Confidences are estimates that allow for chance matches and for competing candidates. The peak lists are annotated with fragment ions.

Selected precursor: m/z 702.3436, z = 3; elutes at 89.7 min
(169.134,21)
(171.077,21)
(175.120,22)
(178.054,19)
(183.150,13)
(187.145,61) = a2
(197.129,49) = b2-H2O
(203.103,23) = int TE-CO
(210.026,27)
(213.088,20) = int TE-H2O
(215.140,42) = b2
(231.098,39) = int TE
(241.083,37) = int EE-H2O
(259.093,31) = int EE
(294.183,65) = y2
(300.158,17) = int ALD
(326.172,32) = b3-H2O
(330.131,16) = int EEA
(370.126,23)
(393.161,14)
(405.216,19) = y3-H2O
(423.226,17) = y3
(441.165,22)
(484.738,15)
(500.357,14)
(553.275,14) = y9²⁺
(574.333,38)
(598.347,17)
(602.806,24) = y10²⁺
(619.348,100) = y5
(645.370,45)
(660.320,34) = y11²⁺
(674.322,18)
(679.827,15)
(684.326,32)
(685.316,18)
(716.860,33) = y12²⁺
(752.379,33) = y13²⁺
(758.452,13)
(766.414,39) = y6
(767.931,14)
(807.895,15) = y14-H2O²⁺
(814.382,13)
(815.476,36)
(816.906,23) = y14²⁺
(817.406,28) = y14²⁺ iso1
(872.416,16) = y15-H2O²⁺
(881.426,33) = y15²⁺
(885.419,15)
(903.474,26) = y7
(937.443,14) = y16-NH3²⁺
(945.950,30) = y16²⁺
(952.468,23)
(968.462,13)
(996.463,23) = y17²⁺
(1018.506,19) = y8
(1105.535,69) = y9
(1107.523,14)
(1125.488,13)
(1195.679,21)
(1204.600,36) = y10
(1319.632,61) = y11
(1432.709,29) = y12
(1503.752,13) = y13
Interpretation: LTEEEALDVSDHFPVEFK
How sure: 99%
PTMs: none; Molecular formula: C95H141N21O33; Calculated mass: 2104.0001 Da; Matched intensity: 67%; Bonds covered: 15 of 17; Observed mass: 2104.009 Da

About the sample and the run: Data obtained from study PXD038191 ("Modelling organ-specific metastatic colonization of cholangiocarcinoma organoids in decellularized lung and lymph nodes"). Origin (species): Homo sapiens. Conditions of this sample: material: decellularized lung tissue. Enzymatic digestion was performed using trypsin. Spectra were acquired by HCD fragmentation; the instrument was Orbitrap Fusion Lumos.